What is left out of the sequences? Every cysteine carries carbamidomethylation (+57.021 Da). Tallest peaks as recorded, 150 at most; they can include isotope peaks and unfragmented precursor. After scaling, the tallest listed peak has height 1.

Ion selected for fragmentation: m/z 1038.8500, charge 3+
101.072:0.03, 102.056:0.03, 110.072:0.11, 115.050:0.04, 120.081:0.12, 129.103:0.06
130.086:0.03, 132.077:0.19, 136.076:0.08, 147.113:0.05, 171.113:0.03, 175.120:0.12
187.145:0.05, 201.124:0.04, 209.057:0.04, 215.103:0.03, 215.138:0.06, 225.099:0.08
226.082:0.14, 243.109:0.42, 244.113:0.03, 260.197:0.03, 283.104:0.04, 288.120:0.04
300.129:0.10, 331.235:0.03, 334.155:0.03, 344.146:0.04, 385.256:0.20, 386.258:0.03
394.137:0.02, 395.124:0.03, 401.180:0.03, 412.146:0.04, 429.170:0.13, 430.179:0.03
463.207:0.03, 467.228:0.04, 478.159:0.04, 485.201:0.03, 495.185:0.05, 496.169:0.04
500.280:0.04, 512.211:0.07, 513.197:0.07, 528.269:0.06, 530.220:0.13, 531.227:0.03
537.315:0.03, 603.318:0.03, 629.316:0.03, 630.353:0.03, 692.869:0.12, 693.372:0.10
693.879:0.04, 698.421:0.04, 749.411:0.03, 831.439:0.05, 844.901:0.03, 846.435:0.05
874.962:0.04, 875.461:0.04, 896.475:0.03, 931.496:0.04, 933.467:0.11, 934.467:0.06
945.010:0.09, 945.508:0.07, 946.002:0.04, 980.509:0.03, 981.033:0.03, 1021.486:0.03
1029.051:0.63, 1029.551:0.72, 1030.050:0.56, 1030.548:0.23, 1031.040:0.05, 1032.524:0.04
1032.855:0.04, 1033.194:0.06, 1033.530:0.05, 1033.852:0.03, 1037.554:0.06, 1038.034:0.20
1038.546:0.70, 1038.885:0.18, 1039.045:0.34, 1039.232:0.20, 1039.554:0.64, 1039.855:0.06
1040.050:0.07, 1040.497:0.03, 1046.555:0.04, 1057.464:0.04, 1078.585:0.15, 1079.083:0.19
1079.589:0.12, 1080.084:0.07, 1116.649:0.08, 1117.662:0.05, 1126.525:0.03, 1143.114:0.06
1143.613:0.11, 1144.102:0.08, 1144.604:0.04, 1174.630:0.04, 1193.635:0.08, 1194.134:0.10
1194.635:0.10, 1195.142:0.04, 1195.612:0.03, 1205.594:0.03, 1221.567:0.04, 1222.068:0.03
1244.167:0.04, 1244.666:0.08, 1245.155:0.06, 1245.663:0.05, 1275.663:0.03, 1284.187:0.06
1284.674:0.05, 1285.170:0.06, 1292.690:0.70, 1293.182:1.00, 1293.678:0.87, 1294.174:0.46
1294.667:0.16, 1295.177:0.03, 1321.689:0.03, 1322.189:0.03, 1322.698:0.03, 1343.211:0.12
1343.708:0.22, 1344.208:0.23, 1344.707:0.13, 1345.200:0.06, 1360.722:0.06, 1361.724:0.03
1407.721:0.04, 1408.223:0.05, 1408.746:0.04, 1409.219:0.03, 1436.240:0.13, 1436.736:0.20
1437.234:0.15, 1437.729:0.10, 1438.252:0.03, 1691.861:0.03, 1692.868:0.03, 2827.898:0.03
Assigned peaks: 175.120 y1, 692.869 y13^2, 749.411 y14^2, 896.475 y16^2, 945.010 y17^2, 980.509 y18^2, 1029.051 y19^2, 1078.585 y20^2, 1143.114 y21^2, 1193.635 y22^2, 1244.167 y23^2, 1292.690 y24^2, 1343.211 y25^2, 1407.721 y26^2, 1436.240 y27^2, 243.109 b2, 300.129 b3, 429.170 b4, 530.220 b5, 1057.464 b10, 1284.187 y24-NH3^2, 225.099 b2-H2O, 226.082 b2-NH3, 283.104 b3-NH3, 412.146 b4-NH3, 512.211 b5-H2O, 513.197 b5-NH3, 401.180 a4, 1032.524 p-H2O^3, 201.124 int SL, 288.120 int GET, 528.269 int PTTEV, 101.072 imm. Q, 102.056 imm. E, 120.081 imm. F, 244.113 b2 13C, 531.227 b5 13C, 693.372 y13^2 13C, 693.879 y13^2 13C2, 945.508 y17^2 13C, 946.002 y17^2 13C2, 1029.551 y19^2 13C, 1030.050 y19^2 13C2, 1030.548 y19^2 13C3, 1032.855 p-H2O^3 13C, 1033.194 p-H2O^3 13C2, 1033.530 p-H2O^3 13C3, 1079.083 y20^2 13C, 1079.589 y20^2 13C2, 1080.084 y20^2 13C3, 1143.613 y21^2 13C, 1194.134 y22^2 13C, 1194.635 y22^2 13C2, 1195.142 y22^2 13C3, 1244.666 y23^2 13C, 1293.182 y24^2 13C, 1293.678 y24^2 13C2, 1294.174 y24^2 13C3, 1343.708 y25^2 13C, 1344.208 y25^2 13C2, 1344.707 y25^2 13C3, 1408.223 y26^2 13C, 1436.736 y27^2 13C, 1437.234 y27^2 13C2, 1437.729 y27^2 13C3
Best hit: NQGETPTTEVPAPFFLPASLSANNTPTRR as its M+1 isotope, 90%
Elemental formula: C136H213N39O45; Bonds covered: 15 of 28; Source protein: Cell division cycle protein 23 homolog (CDC23, Q9UJX2); Location: 558-586; Protein's organism: Homo sapiens; Measured neutral mass: 3113.528 Da (M+1 peak); Order not fixed by the main ion series: N1-Q2, P17-R28

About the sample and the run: Derived from Homo sapiens. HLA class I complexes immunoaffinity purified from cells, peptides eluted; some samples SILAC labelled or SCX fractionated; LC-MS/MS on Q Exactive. Recorded for this sample: material: cells; extract: HLA class I bound peptides (immunoprecipitation); fraction: SCX fraction 2. The spectra were recorded with HCD fragmentation.